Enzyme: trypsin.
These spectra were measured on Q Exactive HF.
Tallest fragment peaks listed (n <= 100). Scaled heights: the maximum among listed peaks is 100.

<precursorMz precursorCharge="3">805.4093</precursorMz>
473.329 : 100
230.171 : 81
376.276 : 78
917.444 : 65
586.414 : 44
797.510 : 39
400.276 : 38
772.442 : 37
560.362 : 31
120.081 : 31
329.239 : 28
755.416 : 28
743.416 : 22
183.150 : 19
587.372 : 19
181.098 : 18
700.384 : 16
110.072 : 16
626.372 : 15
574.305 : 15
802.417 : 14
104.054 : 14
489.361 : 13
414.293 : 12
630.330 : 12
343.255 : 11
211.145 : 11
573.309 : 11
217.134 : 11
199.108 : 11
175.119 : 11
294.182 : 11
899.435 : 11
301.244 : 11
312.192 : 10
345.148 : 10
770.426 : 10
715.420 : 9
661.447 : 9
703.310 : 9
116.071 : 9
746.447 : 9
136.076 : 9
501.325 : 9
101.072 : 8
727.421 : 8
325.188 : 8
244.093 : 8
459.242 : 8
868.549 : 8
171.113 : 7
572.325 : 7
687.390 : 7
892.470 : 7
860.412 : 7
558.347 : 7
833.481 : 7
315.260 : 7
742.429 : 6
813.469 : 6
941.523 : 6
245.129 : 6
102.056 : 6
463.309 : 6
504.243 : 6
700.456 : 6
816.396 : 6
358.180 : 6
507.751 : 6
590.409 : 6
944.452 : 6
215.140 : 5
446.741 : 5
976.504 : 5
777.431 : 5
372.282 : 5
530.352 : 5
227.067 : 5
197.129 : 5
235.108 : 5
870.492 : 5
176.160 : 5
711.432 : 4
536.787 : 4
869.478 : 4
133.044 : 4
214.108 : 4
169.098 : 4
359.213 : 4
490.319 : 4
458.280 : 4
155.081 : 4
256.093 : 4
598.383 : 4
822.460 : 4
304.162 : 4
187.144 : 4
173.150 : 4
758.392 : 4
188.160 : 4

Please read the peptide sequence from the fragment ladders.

The 3+ precursor at m/z 805.4093 corresponds to a neutral mass of 2413.206 Da.

In the y series, reading runs from the C-terminus and begins at water plus a proton (19.018):
y1 376.276: +357.258 = K(+229.16)
y2 489.361: +113.085 = L/I
y3 586.414: +97.053 = P
y4 746.447: +160.033 = C(+57.02)
y5 833.481: +87.034 = S
Mass difference, last y ion to MH+: 1580.73 = an open gap

The b series goes from the N-terminus, and its starting value is a proton (1.007):
b1 343.255: +342.248 = L/I with the terminal +229.16
b2 414.293: +71.038 = A
b3 501.325: +87.032 = S
b4 558.347: +57.022 = G
b5 687.390: +129.043 = E
b6 802.417: +115.027 = D
b7 917.444: +115.027 = D

The complement of y 833.481 lies 664.30 from b 917.444: an open gap

Together the steps give [TMT6plex]-LASGEDD[664.30]SC[Carbamidomethyl]PLK[TMT6plex], with each open stretch written as its mass. L = Leu or Ile.

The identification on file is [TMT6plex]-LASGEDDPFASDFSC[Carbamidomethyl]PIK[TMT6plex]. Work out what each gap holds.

The gap of 664.30 is PFASDF, calculated 664.286.
Total: 2413.188 Da calculated, 2413.206 Da from the precursor.

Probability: 99%
Peak labels: 376.276 y1 +K[TMT6plex], 489.361 y2 +I, 586.414 y3 +P, 746.447 y4 +C[Carbamidomethyl], 833.481 y5 +S, 343.255 b1 +[TMT6plex]-L, 414.293 b2 +A, 501.325 b3 +S, 558.347 b4 +G, 687.390 b5 +E, 802.417 b6 +D, 917.444 b7 +D, 899.435 b7-H2O, 315.260 a1, 473.329 a3, 530.352 a4, 102.056 imm(E), 120.081 imm(F), 133.044 imm(C(cam)), 230.171 whole tag
Probable second peptide in the scan: [TMT6plex]-VAPEEHPTLLTEAPLNPK[TMT6plex], charge 3, m/z 805.47; its peaks: 400.276 b2, 587.372 y3, 626.372 b4, 700.456 y4, 755.416 b5, 797.510 y5, 868.549 y6, 892.470 b6